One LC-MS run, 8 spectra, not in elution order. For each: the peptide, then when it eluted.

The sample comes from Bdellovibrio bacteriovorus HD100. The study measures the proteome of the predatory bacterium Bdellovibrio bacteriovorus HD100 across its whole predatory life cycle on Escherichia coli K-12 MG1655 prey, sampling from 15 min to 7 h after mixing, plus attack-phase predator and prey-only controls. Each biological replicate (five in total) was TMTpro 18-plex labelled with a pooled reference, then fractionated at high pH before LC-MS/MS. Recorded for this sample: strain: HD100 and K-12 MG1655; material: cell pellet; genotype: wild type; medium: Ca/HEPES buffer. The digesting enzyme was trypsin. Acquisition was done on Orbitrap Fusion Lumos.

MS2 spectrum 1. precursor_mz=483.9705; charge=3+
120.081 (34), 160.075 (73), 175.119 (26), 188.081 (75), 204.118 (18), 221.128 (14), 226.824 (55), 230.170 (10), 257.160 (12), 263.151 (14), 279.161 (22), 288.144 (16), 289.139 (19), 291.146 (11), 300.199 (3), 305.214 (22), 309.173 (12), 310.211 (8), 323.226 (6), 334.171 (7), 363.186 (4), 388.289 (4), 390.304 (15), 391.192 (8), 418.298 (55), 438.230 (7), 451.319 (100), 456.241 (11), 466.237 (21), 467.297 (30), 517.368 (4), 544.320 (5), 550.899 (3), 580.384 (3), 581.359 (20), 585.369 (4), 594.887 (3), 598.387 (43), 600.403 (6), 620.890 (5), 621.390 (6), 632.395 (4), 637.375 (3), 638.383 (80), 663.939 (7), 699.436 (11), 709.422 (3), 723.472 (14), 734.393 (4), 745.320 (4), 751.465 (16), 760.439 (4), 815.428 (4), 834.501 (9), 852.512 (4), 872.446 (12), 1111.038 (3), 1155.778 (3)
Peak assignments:
* 451.319 = y1 +K[TMTpro]
* 598.387 = y2 +F
* 699.436 = y3 +T
* 418.298 = b1 +[TMTpro]-L
* 581.359 = b2 +Y
* 638.383 = b3 +G
* 751.465 = b4 +L
* 852.512 = b5 +T
* 834.501 = b5-H2O
* 390.304 = a1
* 723.472 = a4
* 120.081 = F immonium
* 305.214 = intact tag
First choice: [TMTpro]-LYGLTFK[TMTpro]
ID confidence: very strong, 99%
tR = 81.6 min

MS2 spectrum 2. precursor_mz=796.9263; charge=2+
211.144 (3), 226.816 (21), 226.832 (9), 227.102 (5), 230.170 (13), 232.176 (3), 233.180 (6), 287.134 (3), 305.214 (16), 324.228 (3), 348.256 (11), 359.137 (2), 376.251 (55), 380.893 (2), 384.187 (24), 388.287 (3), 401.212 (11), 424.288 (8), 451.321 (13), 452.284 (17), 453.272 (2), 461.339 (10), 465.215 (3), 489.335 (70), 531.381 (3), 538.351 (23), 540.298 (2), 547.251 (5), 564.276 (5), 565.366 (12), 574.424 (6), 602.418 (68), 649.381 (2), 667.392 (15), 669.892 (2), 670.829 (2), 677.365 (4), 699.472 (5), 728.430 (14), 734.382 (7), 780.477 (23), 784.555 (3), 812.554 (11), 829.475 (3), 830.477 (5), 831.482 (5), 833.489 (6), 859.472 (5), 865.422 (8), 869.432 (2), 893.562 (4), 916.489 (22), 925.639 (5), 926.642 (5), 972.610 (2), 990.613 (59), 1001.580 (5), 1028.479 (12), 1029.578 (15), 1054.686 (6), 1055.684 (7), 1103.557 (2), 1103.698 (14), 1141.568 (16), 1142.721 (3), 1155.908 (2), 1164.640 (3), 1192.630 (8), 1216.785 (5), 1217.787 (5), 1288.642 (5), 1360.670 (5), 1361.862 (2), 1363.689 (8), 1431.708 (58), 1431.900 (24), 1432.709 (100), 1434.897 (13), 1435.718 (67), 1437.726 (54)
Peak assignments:
* 401.212 = y3 +PER
* 564.276 = y4 +Y
* 677.365 = y5 +L
* 734.382 = y6 +G
* 865.422 = y7 +M
* 1028.479 = y8 +Y
* 1141.568 = y9 +L
* 452.284 = b1 +[TMTpro]-F
* 565.366 = b2 +L
* 728.430 = b3 +Y
* 859.472 = b4 +M
* 916.489 = b5 +G
* 1029.578 = b6 +L
* 1192.630 = b7 +Y
* 287.134 = y2-NH3
* 384.187 = y3-NH3
* 547.251 = y4-NH3
* 424.288 = a1
* 1001.580 = a6
* 1164.640 = a7
* 305.214 = intact tag
First choice: [TMTpro]-FLYMGLYPER
ID confidence: very strong, 99%
Looks chimeric with: [TMTpro]-AILPILESK[TMTpro], charge 2, m/z 796.52; its peaks: y1 451.321, b2 489.335, y2 538.351, b3 602.418, y3 667.392, b4 699.472, y4 780.477, b5 812.554, y5 893.562, b6 925.639, y6 990.613, b7 1054.686, y7 1103.698, y8 1216.785
tR = 85.7 min

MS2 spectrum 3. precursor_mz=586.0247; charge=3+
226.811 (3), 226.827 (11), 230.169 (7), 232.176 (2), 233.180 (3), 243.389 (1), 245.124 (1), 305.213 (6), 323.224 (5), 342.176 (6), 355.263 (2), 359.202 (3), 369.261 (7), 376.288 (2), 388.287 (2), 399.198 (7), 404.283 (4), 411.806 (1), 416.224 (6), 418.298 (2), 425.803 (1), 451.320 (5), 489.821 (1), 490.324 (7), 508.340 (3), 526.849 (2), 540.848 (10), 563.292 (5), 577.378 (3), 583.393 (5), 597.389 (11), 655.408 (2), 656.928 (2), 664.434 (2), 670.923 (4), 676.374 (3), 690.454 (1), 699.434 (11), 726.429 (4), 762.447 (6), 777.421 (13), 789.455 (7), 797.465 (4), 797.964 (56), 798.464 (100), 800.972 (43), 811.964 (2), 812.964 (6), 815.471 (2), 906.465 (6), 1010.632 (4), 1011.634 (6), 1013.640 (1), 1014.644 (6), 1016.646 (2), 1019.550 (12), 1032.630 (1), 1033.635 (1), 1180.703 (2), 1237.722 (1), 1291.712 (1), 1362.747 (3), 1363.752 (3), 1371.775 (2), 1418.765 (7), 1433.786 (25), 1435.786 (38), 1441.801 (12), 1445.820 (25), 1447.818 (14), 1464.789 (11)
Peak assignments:
* 359.202 = y3 +PSR
* 416.224 = y4 +G
* 563.292 = y5 +F
* 676.374 = y6 +L
* 777.421 = y7 +T
* 906.465 = y8 +E
* 1019.550 = y9 +L
* 369.261 = b1++ +[TMTpro]-K[TMTpro]
* 425.803 = b2++ +L
* 490.324 = b3++ +E
* 540.848 = b4++ +T
* 597.389 = b5++ +L
* 670.923 = b6++ +F
* 699.434 = b7++ +G
* 245.124 = y2-NH3
* 342.176 = y3-NH3
* 399.198 = y4-NH3
* 305.213 = intact tag
First choice: [TMTpro]-K[TMTpro]LETLFGPSR
ID confidence: very strong, 99%
tR = 70.4 min

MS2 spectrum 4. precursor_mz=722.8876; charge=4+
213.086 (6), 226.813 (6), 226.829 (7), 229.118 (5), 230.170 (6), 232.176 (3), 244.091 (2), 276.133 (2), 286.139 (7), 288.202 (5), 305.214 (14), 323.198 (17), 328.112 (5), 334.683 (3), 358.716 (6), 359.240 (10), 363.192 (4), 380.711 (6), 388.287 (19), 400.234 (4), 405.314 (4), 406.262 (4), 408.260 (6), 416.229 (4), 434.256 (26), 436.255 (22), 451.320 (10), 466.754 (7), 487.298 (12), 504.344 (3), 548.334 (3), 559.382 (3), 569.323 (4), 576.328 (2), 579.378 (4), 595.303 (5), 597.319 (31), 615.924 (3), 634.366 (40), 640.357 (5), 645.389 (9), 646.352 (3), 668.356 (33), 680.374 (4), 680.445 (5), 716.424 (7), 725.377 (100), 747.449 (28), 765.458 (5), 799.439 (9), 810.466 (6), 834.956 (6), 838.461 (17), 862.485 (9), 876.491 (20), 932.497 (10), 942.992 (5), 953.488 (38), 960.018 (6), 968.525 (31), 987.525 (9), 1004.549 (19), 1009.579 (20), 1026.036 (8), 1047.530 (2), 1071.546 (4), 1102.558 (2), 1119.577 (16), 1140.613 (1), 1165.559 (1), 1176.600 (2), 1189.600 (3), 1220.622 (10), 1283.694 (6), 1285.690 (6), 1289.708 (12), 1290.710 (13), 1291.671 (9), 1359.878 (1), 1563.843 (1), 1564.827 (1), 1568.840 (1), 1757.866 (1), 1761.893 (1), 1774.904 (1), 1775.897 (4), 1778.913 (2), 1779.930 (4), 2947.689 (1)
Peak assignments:
* 288.202 = y2 +IR
* 359.240 = y3 +A
* 487.298 = y4 +Q
* 634.366 = y5 +F
* 747.449 = y6 +I
* 876.491 = y7 +E
* 1004.549 = y8 +Q
* 1119.577 = y9 +D
* 1220.622 = y10 +T
* 1291.671 = y11 +A
* 862.485 = y12++ +K[TMTpro]
* 968.525 = y14++ +PD
* 1026.036 = y15++ +D
* 434.256 = b1 +[TMTpro]-E
* 597.319 = b2 +Y
* 668.356 = b3 +A
* 725.377 = b4 +G
* 838.461 = b5 +I
* 953.488 = b6 +D
* 1165.559 = b8 +PD
* 799.439 = b9++ +K[TMTpro]
* 834.956 = b10++ +A
* 942.992 = b12++ +TD
* 1071.546 = b14++ +QE
* 987.525 = y8-NH3
* 1102.558 = y9-NH3
* 960.018 = y14-NH3++
* 406.262 = a1
* 569.323 = a2
* 640.357 = a3
* 810.466 = a5
* 213.086 = DP internal
* 229.118 = ID internal
* 244.091 = DQ internal
* 276.133 = FQ internal
* 286.139 = GID internal
* 328.112 = DPD internal
* 504.344 = K[TMTpro]A internal
* 548.334 = DK[TMTpro] internal
* 645.389 = PDK[TMTpro] internal
* 716.424 = PDK[TMTpro]A internal
* 932.497 = PDK[TMTpro]ATD internal
* 305.214 = intact tag
First choice: [TMTpro]-EYAGIDPDK[TMTpro]ATDQEIFQAIR
ID confidence: very strong, 99%
tR = 78.0 min

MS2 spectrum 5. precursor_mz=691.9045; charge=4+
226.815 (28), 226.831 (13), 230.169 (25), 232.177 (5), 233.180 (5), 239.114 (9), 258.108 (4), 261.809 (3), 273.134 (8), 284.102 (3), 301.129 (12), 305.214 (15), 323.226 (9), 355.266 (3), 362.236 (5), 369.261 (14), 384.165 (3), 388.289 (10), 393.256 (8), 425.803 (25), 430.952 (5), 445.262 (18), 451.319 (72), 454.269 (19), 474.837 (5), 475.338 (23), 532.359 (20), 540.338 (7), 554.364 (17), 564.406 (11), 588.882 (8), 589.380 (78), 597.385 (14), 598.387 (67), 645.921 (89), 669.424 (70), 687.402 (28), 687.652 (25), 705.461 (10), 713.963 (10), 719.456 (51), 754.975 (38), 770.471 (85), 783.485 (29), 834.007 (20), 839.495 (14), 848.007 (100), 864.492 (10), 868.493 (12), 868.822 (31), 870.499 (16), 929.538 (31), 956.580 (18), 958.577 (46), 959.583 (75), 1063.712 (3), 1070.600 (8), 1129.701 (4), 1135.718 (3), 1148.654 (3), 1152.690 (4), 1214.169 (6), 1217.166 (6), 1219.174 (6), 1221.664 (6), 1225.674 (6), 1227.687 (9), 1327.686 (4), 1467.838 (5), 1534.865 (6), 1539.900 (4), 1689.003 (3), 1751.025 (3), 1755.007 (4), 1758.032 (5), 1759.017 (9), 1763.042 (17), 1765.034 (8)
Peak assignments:
* 451.319 = y1 +K[TMTpro]
* 598.387 = y2 +F
* 669.424 = y3 +A
* 770.471 = y4 +T
* 454.269 = y5++ +H
* 1070.600 = y6 +Y
* 1327.686 = y9 +AGE
* 369.261 = b1++ +[TMTpro]-K[TMTpro]
* 425.803 = b2++ +L
* 475.338 = b3++ +V
* 1063.712 = b4 +N
* 532.359 = b4++
* 589.380 = b5++ +N
* 645.921 = b6++ +L
* 719.456 = b7++ +F
* 754.975 = b8++ +A
* 783.485 = b9++ +G
* 848.007 = b10++ +E
* 929.538 = b11++ +Y
* 445.262 = y5-H2O++
* 839.495 = b10-NH3++
* 687.402 = precursor-H2O++++
* 687.652 = precursor-NH3++++
* 239.114 = HT internal
* 258.108 = AGE internal
* 273.134 = YH-CO internal
* 301.129 = YH internal
* 305.214 = intact tag
First choice: [TMTpro]-K[TMTpro]LVNNLFAGEYHTAFK[TMTpro]
ID confidence: very strong, 99%
tR = 77.7 min

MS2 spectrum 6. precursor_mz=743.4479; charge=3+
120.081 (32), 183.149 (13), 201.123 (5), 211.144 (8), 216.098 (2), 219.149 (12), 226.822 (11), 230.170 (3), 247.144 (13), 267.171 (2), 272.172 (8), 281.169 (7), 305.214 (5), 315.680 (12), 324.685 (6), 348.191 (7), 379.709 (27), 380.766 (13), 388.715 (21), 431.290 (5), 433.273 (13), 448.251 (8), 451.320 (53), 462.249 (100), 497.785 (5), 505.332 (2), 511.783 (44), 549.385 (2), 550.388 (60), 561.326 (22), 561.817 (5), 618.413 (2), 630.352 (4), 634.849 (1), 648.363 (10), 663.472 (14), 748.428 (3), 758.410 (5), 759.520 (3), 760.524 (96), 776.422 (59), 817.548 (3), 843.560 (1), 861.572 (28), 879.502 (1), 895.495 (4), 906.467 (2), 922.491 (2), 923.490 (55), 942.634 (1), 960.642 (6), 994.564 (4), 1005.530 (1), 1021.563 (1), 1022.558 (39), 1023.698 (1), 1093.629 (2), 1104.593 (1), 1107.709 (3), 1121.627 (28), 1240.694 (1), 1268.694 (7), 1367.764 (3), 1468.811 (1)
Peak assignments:
* 451.320 = y1 +K[TMTpro]
* 550.388 = y2 +V
* 663.472 = y3 +I
* 760.524 = y4 +P
* 380.766 = y4++
* 861.572 = y5 +T
* 431.290 = y5++
* 960.642 = y6 +V
* 1107.709 = y7 +F
* 433.273 = b1 +[TMTpro]-Q
* 561.326 = b2 +Q
* 648.363 = b3 +S
* 776.422 = b4 +Q
* 923.490 = b5 +F
* 1022.558 = b6 +V
* 1121.627 = b7 +V
* 1268.694 = b8 +F
* 1367.764 = b9 +V
* 1468.811 = b10 +T
* 843.560 = y5-H2O
* 942.634 = y6-H2O
* 630.352 = b3-H2O
* 758.410 = b4-H2O
* 906.467 = b5-NH3
* 1005.530 = b6-NH3
* 1104.593 = b7-NH3
* 748.428 = a4
* 895.495 = a5
* 994.564 = a6
* 1093.629 = a7
* 1240.694 = a8
* 183.149 = PI-CO internal
* 201.123 = VT internal
* 211.144 = PI internal
* 216.098 = QS internal
* 219.149 = FV-CO internal
* 247.144 = FV internal
* 348.191 = FVT internal
* 120.081 = F immonium
* 305.214 = intact tag
First choice: [TMTpro]-QQSQFVVFVTPIVK[TMTpro]
ID confidence: very strong, 99%
tR = 86.8 min

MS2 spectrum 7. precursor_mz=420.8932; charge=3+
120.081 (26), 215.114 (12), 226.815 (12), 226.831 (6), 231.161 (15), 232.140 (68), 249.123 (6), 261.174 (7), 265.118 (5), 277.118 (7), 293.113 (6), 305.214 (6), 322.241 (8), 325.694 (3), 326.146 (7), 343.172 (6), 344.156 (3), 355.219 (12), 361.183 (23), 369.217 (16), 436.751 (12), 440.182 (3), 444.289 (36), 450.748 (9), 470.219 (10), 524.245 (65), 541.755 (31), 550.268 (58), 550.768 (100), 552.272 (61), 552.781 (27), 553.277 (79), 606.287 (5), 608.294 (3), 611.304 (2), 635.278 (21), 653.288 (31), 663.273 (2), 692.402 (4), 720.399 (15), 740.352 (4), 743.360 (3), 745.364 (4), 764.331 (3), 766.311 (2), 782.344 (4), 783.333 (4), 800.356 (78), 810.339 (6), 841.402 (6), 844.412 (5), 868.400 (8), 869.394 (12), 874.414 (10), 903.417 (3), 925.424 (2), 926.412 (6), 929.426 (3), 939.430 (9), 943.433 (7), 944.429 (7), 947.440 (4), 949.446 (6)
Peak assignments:
* 232.140 = y2 +GR
* 361.183 = y3 +E
* 524.245 = y4 +Y
* 653.288 = y5 +E
* 800.356 = y6 +F
* 231.161 = b1++ +[TMTpro]-R
* 369.217 = b3++ +FE
* 450.748 = b4++ +Y
* 215.114 = y2-NH3
* 343.172 = y3-H2O
* 344.156 = y3-NH3
* 635.278 = y5-H2O
* 782.344 = y6-H2O
* 783.333 = y6-NH3
* 720.399 = b3-NH3
* 440.182 = FEY internal
* 120.081 = F immonium
* 305.214 = intact tag
First choice: [TMTpro]-RFEYEGR
ID confidence: very strong, 99%
tR = 37.5 min

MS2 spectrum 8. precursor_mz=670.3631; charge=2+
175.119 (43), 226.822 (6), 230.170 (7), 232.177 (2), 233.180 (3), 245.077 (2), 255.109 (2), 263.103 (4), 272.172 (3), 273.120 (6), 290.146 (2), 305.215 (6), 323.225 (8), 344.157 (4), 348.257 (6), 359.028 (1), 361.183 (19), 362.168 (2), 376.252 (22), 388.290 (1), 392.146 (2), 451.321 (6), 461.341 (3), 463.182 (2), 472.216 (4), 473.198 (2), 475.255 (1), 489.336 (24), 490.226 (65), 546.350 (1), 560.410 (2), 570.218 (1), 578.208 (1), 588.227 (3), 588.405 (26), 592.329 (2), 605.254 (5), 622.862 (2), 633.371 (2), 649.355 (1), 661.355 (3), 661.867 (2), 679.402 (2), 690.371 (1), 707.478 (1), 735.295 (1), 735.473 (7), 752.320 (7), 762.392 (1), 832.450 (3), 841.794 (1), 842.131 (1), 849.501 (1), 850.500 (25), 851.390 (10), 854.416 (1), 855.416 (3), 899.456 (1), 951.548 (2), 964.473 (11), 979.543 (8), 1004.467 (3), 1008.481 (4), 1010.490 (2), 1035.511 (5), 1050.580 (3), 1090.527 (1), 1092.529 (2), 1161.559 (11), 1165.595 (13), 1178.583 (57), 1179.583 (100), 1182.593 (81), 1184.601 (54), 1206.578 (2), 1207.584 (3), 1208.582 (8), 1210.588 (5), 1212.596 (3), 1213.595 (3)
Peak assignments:
* 175.119 = y1 +R
* 290.146 = y2 +D
* 361.183 = y3 +A
* 490.226 = y4 +E
* 605.254 = y5 +D
* 752.320 = y6 +F
* 851.390 = y7 +V
* 964.473 = y8 +I
* 376.252 = b1 +[TMTpro]-A
* 489.336 = b2 +I
* 588.405 = b3 +V
* 735.473 = b4 +F
* 850.500 = b5 +D
* 979.543 = b6 +E
* 1050.580 = b7 +A
* 273.120 = y2-NH3
* 344.157 = y3-NH3
* 472.216 = y4-H2O
* 473.198 = y4-NH3
* 588.227 = y5-NH3
* 735.295 = y6-NH3
* 348.257 = a1
* 461.341 = a2
* 560.410 = a3
* 707.478 = a4
* 951.548 = a6
* 661.355 = precursor-H2O++
* 245.077 = DE internal
* 263.103 = FD internal
* 392.146 = FDE internal
* 463.182 = FDEA internal
* 475.255 = IVFD internal
* 305.215 = intact tag
First choice: [TMTpro]-AIVFDEADR
ID confidence: very strong, 99%
tR = 61.2 min